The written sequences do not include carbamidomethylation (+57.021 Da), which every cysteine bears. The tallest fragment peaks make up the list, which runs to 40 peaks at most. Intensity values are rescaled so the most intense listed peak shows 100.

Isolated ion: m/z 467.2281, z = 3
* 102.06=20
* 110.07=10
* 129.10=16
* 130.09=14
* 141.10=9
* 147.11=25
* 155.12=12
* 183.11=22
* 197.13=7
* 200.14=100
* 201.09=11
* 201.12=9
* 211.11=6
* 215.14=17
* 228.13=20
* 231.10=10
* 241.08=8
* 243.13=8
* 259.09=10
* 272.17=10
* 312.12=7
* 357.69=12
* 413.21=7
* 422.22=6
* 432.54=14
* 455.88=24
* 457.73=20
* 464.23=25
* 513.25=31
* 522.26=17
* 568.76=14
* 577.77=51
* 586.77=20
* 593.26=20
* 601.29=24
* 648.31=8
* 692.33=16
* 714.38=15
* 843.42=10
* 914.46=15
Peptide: NLEEAELHSTEK
Certainty: confident, 99%
Elemental formula: C58H94N16O24; Calculated mass: 1398.6627 Da; Error: -0.2 ppm; From protein: RecQ-like DNA helicase BLM (BLM, P54132)
Ion assignments:
- 200.14: a2
- 577.77: y10-H2O++
- 513.25: y9-H2O++
- 464.23: y4
- 147.11: y1
- 601.29: y5
- 457.73: y8++
- 586.77: y10++
- 228.13: b2
- 102.06: imm E
- 522.26: y9++
- 215.14: internal LE-CO
- 129.10: y1-H2O
- 914.46: y8
- 714.38: y6
- 130.09: y1-NH3
- 357.69: y6++
- 201.09: internal EA
- 231.10: internal TE
- 110.07: imm H
- 843.42: y7
- 259.09: internal EE
- 243.13: internal LE
- 241.08: internal EE-H2O
- 413.21: y7-H2O++
- 211.11: b2-NH3
- 422.22: y7++

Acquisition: The origin of the sample is Homo sapiens. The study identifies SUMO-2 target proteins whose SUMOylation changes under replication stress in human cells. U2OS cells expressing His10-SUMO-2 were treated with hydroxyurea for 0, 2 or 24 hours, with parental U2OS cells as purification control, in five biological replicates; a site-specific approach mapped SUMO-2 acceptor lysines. Sample conditions: strain: U2OS; treatment: hydroxyurea; time: 24 h; extract: His10-SUMO-2 conjugate purification (denaturing). Proteins were cut into peptides with trypsin. Fragment ions were generated by HCD.